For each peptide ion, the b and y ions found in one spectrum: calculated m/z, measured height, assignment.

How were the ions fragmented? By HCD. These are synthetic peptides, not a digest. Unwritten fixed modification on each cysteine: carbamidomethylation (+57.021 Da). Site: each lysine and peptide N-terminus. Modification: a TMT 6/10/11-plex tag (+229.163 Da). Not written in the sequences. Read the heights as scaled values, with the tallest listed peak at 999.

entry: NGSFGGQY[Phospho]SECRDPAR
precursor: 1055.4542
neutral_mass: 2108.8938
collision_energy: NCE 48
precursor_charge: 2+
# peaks
175.119 589 <y1>
246.156 30 <y2>
343.209 999 <y3>
344.213 350 <b1>
401.235 150 <b2>
458.236 40 <y4>
488.267 200 <b3>
635.335 70 <b4>
692.357 60 <b5>
749.378 80 <b6>
877.437 110 <b7>

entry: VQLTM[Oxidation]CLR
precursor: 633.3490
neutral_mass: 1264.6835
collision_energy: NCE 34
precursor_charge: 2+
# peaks
175.119 759 <y1>
288.203 140 <y2>
329.239 999 <b1>
448.234 120 <y3>
457.297 629 <b2>
570.381 430 <b3>
671.429 500 <b4>
696.317 100 <y5>
809.401 80 <y6>
818.464 240 <b5>
937.459 290 <y7>
978.495 140 <b6>
1091.579 110 <b7>

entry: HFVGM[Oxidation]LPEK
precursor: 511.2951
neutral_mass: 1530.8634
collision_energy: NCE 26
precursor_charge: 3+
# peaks
257.652 10 <b2²⁺>
301.689 500 <y3²⁺>
307.187 20 <b3²⁺>
335.697 240 <b4²⁺>
358.231 60 <y4²⁺>
367.229 30 <b1>
376.276 100 <y1>
409.215 999 <b5²⁺>
465.757 190 <b6²⁺>
505.318 110 <y2>
514.298 50 <b2>
602.371 939 <y3>
613.366 80 <b3>
670.387 90 <b4>
715.455 70 <y4>
817.423 180 <b5>
919.512 10 <y6>
930.507 120 <b6>

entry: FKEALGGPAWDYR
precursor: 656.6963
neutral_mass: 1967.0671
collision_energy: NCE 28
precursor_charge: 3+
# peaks
175.119 50 <y1>
338.182 999 <y2>
432.273 100 <b3²⁺>
467.792 75 <b4²⁺>
524.334 100 <b5²⁺>
552.845 75 <b6²⁺>
581.355 75 <b7²⁺>
665.400 125 <b9²⁺>
815.953 849 <b11²⁺>
921.421 25 <y8>

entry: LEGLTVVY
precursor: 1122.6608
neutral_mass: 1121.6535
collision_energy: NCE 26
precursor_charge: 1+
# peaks
343.254 60 <b1>
472.297 160 <b2>
529.318 70 <b3>
642.402 290 <b4>
743.450 410 <b5>
780.414 10 <y7>
842.518 789 <b6>
941.587 999 <b7>